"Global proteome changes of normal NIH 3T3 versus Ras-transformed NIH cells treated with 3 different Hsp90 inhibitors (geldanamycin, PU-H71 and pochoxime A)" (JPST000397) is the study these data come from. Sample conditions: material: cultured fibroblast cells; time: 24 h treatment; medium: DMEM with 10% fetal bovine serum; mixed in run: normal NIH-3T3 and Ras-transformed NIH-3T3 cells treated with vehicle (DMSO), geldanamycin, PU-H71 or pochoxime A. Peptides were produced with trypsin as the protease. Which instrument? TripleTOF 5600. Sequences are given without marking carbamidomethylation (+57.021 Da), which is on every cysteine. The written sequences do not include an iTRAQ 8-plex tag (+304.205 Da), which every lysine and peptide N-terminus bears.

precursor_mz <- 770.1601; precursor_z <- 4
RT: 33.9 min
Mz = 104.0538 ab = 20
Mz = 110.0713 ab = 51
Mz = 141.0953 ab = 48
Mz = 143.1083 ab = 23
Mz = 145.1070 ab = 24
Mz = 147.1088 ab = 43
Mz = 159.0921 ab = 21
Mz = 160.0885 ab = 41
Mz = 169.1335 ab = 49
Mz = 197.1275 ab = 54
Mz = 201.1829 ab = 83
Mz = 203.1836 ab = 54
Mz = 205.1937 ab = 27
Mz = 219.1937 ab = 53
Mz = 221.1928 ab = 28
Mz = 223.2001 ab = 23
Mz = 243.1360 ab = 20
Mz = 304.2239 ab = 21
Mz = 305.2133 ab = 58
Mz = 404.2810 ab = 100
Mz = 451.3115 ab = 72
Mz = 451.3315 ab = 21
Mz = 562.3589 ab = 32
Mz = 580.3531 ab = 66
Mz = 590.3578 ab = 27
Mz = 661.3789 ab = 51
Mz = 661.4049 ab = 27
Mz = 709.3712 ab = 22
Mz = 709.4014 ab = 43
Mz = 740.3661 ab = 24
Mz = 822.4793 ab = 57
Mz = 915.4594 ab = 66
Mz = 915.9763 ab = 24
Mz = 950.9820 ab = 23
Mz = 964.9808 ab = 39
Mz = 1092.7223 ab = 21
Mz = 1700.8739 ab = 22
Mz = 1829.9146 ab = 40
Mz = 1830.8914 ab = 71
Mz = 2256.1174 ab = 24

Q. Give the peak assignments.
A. y1 451.3115, y2 580.3531, y3 709.4014, y4 822.4793, b1 404.2810, b2 590.3578, b3 661.4049, b11 1700.8739, b12 1829.9146, b12(2+) 915.4594, b13(2+) 964.9808, b16 2256.1174, a2 562.3589, internal PV-CO 169.1335, internal PV 197.1275, imm. M 104.0538, imm. H 110.0713, imm. W 159.0921, cleaved tag 305.2133

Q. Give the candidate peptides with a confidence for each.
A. VWAHYEERPVEEVMPVLEEK
Probability correct: 99%
Other possibilities: -

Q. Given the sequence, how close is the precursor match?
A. Error -1.3 ppm vs. calculated m/z 770.1611.

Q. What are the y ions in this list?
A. y1, y2, y3 and y4.